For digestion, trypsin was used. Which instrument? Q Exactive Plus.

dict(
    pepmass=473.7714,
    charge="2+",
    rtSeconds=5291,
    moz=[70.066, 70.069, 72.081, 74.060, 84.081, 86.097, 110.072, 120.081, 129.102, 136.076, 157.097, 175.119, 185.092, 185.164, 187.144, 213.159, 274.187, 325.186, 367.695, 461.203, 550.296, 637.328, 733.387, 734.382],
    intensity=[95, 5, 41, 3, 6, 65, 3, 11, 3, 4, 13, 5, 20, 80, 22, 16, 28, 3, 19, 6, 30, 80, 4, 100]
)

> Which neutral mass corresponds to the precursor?
It is 945.528 Da, since (m/z − 1.00728) × 2 gives that value.

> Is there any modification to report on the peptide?
No, nothing to report.

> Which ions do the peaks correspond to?
70.07: imm. P, 72.08: imm. V, 86.10: imm. L/I, 120.08: imm. F, 157.10: int. PS-CO, 175.12: y1, 185.09: int. PS, 185.16: a2, 213.16: b2, 274.19: y2, 367.70: y6^2+, 461.20: int. PSFE, 550.30: y4, 637.33: y5, 734.38: y6

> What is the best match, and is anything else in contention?
VLPSFEVR
Confidence: 0.99
Not ruled out: nothing close

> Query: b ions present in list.
b2.